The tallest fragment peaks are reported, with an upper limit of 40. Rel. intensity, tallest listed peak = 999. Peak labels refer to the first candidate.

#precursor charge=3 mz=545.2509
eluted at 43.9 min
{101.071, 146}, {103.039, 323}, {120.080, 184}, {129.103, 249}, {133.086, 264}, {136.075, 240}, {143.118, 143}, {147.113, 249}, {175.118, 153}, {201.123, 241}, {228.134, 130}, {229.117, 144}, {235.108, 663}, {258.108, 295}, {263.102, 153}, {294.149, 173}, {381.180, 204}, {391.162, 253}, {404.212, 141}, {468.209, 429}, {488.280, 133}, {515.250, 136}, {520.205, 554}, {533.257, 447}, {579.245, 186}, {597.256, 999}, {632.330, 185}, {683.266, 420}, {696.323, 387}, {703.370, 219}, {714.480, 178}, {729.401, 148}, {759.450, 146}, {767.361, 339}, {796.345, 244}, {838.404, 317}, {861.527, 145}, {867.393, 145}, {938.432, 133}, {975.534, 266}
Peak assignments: y1 +K 147.11 | y2 +M(ox) 294.15 | y3 +S 381.18 | y4 +S 468.21 | y5 +E 597.26 | y6 +V 696.32 | y7 +A 767.36 | y8 +A 838.40 | b2 +DF 263.10 | b3 +Q 391.16 | b4 +E 520.21 | b5 +Y 683.27 | b6 +L 796.35 | b7 +A 867.39 | b8 +A 938.43 | y1-H2O 129.10 | y4-CH4SO 404.21 | y5-CH4SO 533.26 | y5-H2O 579.25 | y6-CH4SO 632.33 | a2 235.11 | internal VE-CO 201.12 | internal VE 229.12 | internal QE 258.11 | imm. Q 101.07 | imm. F 120.08 | imm. Y 136.08
Sequence: DFQEYLAAVESSM(ox)K
Certainty: 99%
PTMs: oxidation on M13
Monoisotopic mass: 1632.7341 Da
Precursor mass error: -2.0 ppm
Intensity explained: 77%
Cleavages seen: 12 of 13
Precursor neutral mass: 1632.731 Da

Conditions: Sample origin: Homo sapiens. Digestion of the proteins employed trypsin. Fragmentation = HCD.